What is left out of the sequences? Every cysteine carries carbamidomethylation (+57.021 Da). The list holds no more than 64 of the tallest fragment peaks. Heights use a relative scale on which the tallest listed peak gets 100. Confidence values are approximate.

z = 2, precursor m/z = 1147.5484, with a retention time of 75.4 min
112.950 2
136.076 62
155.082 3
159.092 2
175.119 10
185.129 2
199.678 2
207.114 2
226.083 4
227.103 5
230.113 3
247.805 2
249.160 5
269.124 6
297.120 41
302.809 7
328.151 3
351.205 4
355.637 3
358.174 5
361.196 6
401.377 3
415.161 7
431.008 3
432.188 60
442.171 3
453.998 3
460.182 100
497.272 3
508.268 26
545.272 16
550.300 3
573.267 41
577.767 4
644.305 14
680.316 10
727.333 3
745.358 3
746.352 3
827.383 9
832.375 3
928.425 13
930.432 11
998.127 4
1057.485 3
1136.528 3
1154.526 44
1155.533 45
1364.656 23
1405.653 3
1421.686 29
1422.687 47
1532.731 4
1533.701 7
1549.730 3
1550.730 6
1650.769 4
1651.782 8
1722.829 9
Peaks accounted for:
136.076  immonium Y
155.082  int GP
159.092  immonium W
175.119  y1
185.129  int IA
226.083  b2
227.103  int PE
230.113  int TQ
269.124  a3
297.120  b3
328.151  int PET
358.174  int ATQG
361.196  y2
432.188  a4
442.171  b4-H2O
460.182  b4
508.268  y3
545.272  a5
573.267  b5
644.305  b6
680.316  y5
727.333  b7-H2O
745.358  b7
827.383  y6
928.425  y7
930.432  b9
1057.485  y8
1136.528  y9-H2O
1154.526  y9
1155.533  y9 iso1
1364.656  y11
1421.686  y12
1422.687  y12 iso1
1532.731  y13-NH3
1549.730  y13
First choice: (-17.03)-QNAYIATQGPLPETFGDFWR (very high, 99%)
Theoretical neutral mass: 2293.0804 Da | Mass error: +0.8 ppm | Matched intensity: 87% | Precursor neutral mass: 2293.082 Da | Stretches of unproven order: Q1-N2, P10-L11, G16-D17

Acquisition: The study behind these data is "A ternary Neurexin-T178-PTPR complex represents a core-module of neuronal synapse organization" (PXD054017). Species listed for the study: Mus musculus and Rattus norvegicus. Multi-epitope affinity purifications with many antibodies against synaptic proteins, using solubilized mouse brain membranes, were analysed by label-free MS to map trans-synaptic protein networks; IgG and target-knockout APs serve as negative controls. Knockdown of the tetraspanin T178B in cultured neurons tested its role in the Neurexin-T178-PTPR core module. Recorded for this sample: genotype: T178B knockdown (shRNA); treatment: affinity purification with anti-PTPRS; method: Q Exactive HF-X, HCD top25. Digestion protease: trypsin.